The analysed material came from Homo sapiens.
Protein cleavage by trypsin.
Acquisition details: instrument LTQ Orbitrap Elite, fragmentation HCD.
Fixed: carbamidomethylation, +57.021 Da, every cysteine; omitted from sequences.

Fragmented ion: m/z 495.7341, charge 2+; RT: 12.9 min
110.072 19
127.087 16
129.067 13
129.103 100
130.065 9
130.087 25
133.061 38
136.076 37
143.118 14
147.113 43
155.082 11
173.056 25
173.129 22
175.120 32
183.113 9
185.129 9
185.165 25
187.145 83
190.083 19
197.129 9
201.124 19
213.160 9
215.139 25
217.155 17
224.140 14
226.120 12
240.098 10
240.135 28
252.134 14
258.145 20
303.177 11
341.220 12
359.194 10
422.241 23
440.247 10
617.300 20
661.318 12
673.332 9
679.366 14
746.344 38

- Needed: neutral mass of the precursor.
  989.454 Da, where the mass equals 2 times (m/z − 1.00728).

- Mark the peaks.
  133.061 y1 +N
190.083 y2 +G
258.145 b2 +KE
359.194 b3 +T
673.332 b5 +WQ
173.056 y2-NH3
240.135 b2-H2O

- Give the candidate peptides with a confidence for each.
  #1 KETWQQGN [high, 99%]

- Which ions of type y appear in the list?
  y1 and y2.